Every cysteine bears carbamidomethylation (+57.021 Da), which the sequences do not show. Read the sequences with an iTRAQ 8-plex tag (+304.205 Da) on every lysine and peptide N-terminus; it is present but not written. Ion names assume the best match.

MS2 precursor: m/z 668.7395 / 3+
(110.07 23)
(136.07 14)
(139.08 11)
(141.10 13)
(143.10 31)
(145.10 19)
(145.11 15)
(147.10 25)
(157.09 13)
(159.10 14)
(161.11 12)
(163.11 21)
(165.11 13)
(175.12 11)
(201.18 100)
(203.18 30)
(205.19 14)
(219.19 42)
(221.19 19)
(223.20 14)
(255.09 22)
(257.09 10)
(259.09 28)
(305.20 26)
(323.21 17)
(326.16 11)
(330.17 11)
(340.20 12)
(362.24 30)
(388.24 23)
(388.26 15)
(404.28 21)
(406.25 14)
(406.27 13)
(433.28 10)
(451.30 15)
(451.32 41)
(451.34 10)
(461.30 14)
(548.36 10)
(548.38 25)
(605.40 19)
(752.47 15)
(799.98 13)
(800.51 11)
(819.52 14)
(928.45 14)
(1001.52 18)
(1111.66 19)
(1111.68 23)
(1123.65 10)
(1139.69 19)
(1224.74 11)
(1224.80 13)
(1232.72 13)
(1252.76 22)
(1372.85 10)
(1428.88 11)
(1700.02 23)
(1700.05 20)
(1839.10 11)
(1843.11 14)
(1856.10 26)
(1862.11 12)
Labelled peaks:
451.32: y1 +K
548.38: y2 +P
605.40: y3 +G
752.47: y4 +F
433.28: y5 2+ +I
1232.72: y10
799.98: y13 2+ +PLR
406.27: b1 +T
1139.69: b9
1252.76: b10 +I
Proposed sequence: TPLRPGGGVIFGPK
Chance of being right: 99%
Modified residues: only the fixed ones
Elemental formula: C79[13C]14H154N24[15N]2O22
Share of listed intensity explained: 16%
Order not shown by the fragments: P2-R4, P5-V9

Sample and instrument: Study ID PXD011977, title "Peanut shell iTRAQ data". This sample is of Arachis hypogaea origin. For digestion, trypsin was used. The instrument in this experiment was TripleTOF 5600.